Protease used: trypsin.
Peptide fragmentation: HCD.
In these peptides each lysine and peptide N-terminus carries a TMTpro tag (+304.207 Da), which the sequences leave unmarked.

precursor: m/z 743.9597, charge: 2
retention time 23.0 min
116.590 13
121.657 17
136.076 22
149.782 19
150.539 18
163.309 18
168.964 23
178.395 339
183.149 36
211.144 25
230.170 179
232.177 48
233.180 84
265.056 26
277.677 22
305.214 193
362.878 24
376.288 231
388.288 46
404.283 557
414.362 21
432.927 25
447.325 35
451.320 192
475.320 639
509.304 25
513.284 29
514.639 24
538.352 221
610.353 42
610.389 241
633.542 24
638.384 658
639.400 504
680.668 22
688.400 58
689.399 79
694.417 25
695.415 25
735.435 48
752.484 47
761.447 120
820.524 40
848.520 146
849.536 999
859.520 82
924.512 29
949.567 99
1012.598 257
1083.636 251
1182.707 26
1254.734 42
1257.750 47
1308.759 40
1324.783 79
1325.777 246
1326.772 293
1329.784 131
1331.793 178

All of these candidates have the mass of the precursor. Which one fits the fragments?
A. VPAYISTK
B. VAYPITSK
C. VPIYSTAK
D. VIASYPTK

Selected: B, VAYPITSK.

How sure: 99%
Peak annotations: 849.54 y(5) | 638.38 b(3) | 475.32 b(2) | 404.28 b(1) | 639.40 y(3) | 1012.60 y(6) | 1083.64 y(7) | 610.39 a(3) | 376.29 a(1) | 538.35 y(2) | 305.21 tag ion | 451.32 y(1) | 848.52 b(5) | 949.57 b(6) | 735.44 b(4) | 752.48 y(4) | 820.52 a(5) | 183.15 internal PI-CO | 447.33 a(2) | 211.14 internal PI | 136.08 imm(Y)